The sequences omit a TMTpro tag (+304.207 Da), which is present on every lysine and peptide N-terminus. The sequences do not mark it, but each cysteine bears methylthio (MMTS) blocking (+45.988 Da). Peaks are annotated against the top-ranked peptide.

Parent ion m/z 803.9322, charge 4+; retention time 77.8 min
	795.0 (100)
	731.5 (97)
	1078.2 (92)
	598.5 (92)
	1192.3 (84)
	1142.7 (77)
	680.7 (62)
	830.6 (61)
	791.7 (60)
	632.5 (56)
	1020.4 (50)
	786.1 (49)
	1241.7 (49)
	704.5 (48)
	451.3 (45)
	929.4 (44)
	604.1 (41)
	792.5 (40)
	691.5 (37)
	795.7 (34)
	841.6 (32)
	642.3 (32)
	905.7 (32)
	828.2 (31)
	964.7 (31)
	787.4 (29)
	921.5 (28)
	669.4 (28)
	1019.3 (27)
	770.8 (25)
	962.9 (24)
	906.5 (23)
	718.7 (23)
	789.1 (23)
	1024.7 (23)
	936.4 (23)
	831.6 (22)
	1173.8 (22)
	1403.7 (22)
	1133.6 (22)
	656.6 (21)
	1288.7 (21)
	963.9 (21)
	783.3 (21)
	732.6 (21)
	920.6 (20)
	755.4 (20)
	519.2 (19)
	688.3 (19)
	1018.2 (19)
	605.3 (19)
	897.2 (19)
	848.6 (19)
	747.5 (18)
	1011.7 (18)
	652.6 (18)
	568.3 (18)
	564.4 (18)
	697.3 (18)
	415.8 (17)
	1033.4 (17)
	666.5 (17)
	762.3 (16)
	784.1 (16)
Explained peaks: {"568.3": "y4", "669.4": "y5 +T", "841.6": "y11++", "905.7": "y12++ +Q", "604.1": "y12+++", "962.9": "y13++ +D", "1020.4": "y14++ +D", "1078.2": "y15++ +D", "1142.7": "y16++ +E", "762.3": "y16+++", "1241.7": "y18++ +VV", "828.2": "y18+++", "519.2": "b2 +LT", "632.5": "b3 +L", "731.5": "b4 +V", "830.6": "b5 +V", "929.4": "b6 +V", "1173.8": "b8 +ED", "1288.7": "b9 +D", "1403.7": "b10 +D", "795.0": "b12++ +QG", "964.7": "b20+++", "1133.6": "y16-H2O++", "786.1": "b12-H2O++", "1192.3": "y17++ or y9", "732.6": "b4 isotope", "831.6": "b5 isotope"}
Call: LTLVVVEDDDQGKEQEHTFVFR - 99%
Formula: C131[13C]14H228N32[15N]4O45
Precursor mass error: -0.4 ppm
Matched intensity: 53%
Backbone bonds with an ion: 14 of 21
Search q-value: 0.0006
Taxon: Homo sapiens

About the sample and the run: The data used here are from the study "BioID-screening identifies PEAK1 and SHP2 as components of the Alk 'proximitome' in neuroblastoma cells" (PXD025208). Origin (species): Homo sapiens. The sample: strain: neuroblastoma cell line expressing inducible ALK-BirA*; material: cells; extract: streptavidin pull-down of biotinylated proteins. Protease for the digest: trypsin. The peptide ions were fragmented by CID; the mass spectrometer was Orbitrap Fusion Lumos. Fragment m/z values are accurate only to about 0.5.